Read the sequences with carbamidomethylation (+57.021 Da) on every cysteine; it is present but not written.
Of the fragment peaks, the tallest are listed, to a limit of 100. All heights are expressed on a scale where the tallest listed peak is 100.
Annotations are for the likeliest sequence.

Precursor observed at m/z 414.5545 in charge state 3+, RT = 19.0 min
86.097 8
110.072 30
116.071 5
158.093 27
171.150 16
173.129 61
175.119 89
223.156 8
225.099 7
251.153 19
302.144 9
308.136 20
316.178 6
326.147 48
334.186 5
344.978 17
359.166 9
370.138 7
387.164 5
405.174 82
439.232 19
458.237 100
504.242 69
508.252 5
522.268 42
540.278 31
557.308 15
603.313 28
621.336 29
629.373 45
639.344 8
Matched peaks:
175.119,y1+
405.174,y3+
504.242,y4+
603.313,y5+
326.147,b3+
439.232,b4+
540.278,b5+
639.344,b6+
158.093,y1-NH3+
387.164,y3-H2O+
308.136,b3-H2O+
522.268,b5-H2O+
621.336,b6-H2O+
223.156,int(HI-CO)
225.099,int(SH)
251.153,int(HI)
86.097,L/I immonium
110.072,H immonium
Candidate: TSHITVVVS(+27.99)DR
Confidence in the match: 0.90
Also possible: none close
Modified residues: formylation on S9
Monoisotopic mass: 1240.6412 Da
Precursor error: +0.4 ppm
Cleavages seen: 7 of 10
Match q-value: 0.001
Neutral mass: 1240.642 Da
Order taken from the database: T1-H3, S9-D10

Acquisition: The protein sample was treated with trypsin for digestion. The data were collected using HCD fragmentation.